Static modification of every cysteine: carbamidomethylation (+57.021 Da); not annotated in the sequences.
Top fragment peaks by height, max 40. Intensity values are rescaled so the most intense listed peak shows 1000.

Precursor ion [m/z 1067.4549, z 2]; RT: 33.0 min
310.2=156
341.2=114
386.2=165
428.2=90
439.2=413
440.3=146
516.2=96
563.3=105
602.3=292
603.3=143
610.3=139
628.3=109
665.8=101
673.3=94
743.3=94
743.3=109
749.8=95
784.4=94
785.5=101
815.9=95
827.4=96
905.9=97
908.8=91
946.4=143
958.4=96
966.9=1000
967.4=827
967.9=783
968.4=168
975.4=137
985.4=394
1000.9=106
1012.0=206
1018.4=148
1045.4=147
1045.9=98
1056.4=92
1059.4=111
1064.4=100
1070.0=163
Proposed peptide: SNPSELDELMSEEAYEKY
Est. probability: 0.99
Modified residues: none
Calculated mass: 2132.9096 Da
Cleavages seen: 10 of 17
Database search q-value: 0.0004
Taxon: Homo sapiens
Observed mass: 2132.895 Da
Order taken from the database: S1-N2, P3-S4, E5-L6, E8-L9, S11-E13, K17-Y18
Ion assignments: {"310.2": "y2", "386.2": "b4", "439.2": "y3", "440.3": "y3+i", "602.3": "y4", "603.3": "y4+i", "610.3": "b6-H2O", "628.3": "b6", "673.3": "y5", "743.3": "b7", "784.4": "y6-H2O", "966.9": "y16^2", "985.4": "b9", "1018.4": "y8"}

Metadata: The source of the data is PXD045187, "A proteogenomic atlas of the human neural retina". Sample species: Homo sapiens. Conditions of this sample: material: neural retina; clinical group: healthy (no visual impairment). The protein sample was treated with chymotrypsin for digestion. Instrument used: timsTOF Pro 2. Low-resolution MS/MS; allow 0.5 m/z on fragment masses.